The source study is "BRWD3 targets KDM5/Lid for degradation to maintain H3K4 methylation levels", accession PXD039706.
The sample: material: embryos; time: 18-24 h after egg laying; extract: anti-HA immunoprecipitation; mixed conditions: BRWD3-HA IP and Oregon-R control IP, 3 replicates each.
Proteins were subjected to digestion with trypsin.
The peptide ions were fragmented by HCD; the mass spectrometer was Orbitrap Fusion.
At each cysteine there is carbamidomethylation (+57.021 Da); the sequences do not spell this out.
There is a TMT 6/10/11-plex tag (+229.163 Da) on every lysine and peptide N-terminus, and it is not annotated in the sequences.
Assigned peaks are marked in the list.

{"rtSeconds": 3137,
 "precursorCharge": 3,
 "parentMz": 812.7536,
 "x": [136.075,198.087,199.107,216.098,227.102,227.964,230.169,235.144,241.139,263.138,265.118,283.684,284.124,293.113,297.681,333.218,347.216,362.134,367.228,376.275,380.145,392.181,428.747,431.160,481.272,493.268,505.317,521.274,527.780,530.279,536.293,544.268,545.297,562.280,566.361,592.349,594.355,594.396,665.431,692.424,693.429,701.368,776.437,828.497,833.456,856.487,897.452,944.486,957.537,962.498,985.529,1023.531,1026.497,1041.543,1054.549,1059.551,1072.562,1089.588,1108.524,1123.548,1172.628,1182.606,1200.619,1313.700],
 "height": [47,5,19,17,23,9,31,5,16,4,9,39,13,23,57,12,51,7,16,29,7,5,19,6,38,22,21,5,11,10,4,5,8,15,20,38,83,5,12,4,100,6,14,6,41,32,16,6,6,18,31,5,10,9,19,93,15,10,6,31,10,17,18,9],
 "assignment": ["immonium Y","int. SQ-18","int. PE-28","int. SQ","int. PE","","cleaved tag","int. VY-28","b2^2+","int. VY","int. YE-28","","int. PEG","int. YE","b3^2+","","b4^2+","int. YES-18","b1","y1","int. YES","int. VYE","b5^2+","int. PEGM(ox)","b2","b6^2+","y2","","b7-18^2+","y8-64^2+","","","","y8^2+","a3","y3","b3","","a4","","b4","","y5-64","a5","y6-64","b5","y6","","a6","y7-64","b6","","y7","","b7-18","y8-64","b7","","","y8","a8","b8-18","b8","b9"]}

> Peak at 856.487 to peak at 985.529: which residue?
Spacing 129.042 -> glutamate (E), residue mass 129.043.

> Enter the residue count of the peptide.
Peptide length = 17 residues.

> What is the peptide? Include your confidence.
HNIVYESQLPEGM(ox)TSEK
Estimated probability: 99%

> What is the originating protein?
Titin (sls, Q9I7U4), residues 3772 to 3788 (not unique: other genes encoding it, 1).

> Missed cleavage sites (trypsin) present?
No missed sites.

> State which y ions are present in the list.
y1, y2, y3, y6, y7 and y8.

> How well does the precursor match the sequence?
theoretical_mz=812.7542; error=-0.8 ppm.